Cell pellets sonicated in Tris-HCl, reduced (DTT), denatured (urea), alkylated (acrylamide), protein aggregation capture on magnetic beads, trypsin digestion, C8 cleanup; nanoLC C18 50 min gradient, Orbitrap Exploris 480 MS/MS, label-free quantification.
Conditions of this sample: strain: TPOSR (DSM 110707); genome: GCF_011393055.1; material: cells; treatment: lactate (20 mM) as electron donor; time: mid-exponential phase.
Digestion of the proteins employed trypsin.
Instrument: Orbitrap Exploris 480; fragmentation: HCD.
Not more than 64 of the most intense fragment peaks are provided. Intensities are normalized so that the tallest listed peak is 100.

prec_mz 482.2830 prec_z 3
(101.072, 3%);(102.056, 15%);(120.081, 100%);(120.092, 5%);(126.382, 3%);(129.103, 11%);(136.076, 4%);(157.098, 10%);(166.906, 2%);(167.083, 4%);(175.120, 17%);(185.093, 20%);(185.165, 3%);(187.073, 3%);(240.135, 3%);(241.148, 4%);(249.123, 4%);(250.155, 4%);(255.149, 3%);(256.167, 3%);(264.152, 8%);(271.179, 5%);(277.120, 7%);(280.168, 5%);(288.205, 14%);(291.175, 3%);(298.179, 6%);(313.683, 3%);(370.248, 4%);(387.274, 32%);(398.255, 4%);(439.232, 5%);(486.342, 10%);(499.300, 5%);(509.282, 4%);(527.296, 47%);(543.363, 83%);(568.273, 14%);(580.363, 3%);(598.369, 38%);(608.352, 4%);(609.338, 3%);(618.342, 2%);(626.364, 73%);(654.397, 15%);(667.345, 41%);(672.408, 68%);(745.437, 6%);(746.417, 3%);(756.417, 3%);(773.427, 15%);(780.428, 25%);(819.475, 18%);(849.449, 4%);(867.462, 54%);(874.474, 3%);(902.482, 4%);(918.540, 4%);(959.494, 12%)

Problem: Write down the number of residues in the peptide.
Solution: It contains 12 residues.

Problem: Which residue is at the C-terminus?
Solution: R (arginine).

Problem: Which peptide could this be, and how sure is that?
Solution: ERIQVFEGVVIR, 0.99

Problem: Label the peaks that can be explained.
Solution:
immonium Q 101.072
a1 102.056
immonium F 120.081
int GV-CO 129.103
int GV 157.098
y1 175.120
int EG 187.073
int FE-CO 249.123
b4-H2O^2 255.149
int GVV 256.167
b4^2 264.152
y2-NH3 271.179
int FE 277.120
y2 288.205
b5^2 313.683
y3-NH3 370.248
y3 387.274
int RIQ 398.255
y4 486.342
a4 499.300
b4-H2O 509.282
b4 527.296
y5 543.363
a5 598.369
b5-H2O 608.352
b5-NH3 609.338
b5 626.364
y6-H2O 654.397
y6 672.408
a6 745.437
b6-NH3 756.417
b6 773.427
y7 819.475
b7 902.482
y8 918.540
b8 959.494

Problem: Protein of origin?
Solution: Large ribosomal subunit protein bL19 (rplS, A0A6N7IQK1, Desulfofundulus thermobenzoicus), residues 37 to 48 (not unique: other genes encoding it, 1).

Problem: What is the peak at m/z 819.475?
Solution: The peak at m/z 819.475 is y7: the last 7 residues (FEGVVIR), charge 1+.

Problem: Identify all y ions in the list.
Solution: y1, y2, y3, y4, y5, y6, y7 and y8.